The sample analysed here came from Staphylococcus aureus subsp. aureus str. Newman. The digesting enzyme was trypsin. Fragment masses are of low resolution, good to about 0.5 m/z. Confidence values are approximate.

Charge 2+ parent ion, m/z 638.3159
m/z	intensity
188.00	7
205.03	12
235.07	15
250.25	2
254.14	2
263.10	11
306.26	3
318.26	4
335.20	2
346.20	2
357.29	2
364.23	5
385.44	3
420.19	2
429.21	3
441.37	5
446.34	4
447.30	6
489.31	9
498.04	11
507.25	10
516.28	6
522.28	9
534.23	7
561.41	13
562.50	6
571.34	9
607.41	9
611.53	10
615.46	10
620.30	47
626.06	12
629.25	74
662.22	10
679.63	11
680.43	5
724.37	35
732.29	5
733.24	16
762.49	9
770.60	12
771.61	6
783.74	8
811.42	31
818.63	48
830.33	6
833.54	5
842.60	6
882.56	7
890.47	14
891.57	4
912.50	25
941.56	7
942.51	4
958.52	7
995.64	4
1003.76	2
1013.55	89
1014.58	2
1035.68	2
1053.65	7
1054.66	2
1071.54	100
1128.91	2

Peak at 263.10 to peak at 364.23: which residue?
The spacing of 101.13 matches threonine (T), whose residue mass is 101.05.

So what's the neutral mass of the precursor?
First m/z − 1.00728, then × 2: 1274.617 Da.

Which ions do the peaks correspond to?
mz,ion
205.03,y1+
235.07,a2+
263.10,b2+
318.26,y2+
346.20,b3-H2O+
364.23,b3+
429.21,y3-NH3+
446.34,y3+
447.30,b4-H2O+
507.25,y8++
534.23,b5-H2O+
561.41,y4+
562.50,y4+ 13C
629.25,precursor-H2O++
724.37,y5+
811.42,y6+
830.33,b7+
912.50,y7+
941.56,b8-NH3+
942.51,b8-NH3+ 13C
958.52,b8+
995.64,y8-H2O+
1013.55,y8+
1014.58,y8+ 13C
1053.65,b9-H2O+
1071.54,b9+

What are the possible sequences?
{"YVTTSYDKLW": "confident"}

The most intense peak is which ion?
mz=1071.54; ion=b9+; description=the first 9 residues (YVTTSYDKL), charge 1+